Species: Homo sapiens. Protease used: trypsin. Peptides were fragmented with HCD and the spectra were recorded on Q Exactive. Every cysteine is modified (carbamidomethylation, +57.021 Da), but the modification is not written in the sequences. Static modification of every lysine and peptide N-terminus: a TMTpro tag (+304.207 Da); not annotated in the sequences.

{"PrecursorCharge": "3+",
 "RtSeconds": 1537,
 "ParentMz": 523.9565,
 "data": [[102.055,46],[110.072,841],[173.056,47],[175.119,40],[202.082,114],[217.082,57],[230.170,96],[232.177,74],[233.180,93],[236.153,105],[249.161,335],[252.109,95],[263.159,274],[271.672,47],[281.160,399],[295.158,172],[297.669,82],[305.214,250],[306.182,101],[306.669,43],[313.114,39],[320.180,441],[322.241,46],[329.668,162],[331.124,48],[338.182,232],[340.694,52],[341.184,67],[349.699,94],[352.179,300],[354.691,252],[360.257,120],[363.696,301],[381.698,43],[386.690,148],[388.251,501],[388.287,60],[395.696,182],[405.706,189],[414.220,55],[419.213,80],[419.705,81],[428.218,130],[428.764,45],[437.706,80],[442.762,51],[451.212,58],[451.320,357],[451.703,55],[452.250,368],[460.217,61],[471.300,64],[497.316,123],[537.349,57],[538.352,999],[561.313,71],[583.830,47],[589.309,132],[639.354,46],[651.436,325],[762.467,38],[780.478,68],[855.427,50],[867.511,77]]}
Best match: M(ox)HNSEISK
Confidence in the match: confident, 99%
Share of listed intensity explained: 49%; Bond coverage: 7 of 7; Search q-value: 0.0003; Observed mass: 1568.848 Da; Order not fixed by the main ion series: none
Peak annotations: 538.352 (y2), 110.072 (H immonium), 452.250 (b1), 451.320 (y1), 651.436 (y3), 352.179 (b3(2+)), 305.214 (intact tag), 395.696 (b4(2+)), 295.158 (b2(2+)), 386.690 (b4-H2O(2+)), 589.309 (b2), 202.082 (int. NS), 252.109 (int. HN), 867.511 (y5), 561.313 (a2), 780.478 (y4), 460.217 (b5(2+)), 451.212 (b5-H2O(2+)), 217.082 (int. SE), 451.703 (b5-NH3(2+)), 855.427 (b5-CH4SO), 331.124 (int. NSE), 102.055 (E immonium), 639.354 (b3-CH4SO), 313.114 (int. NSE-H2O), 762.467 (y4-H2O)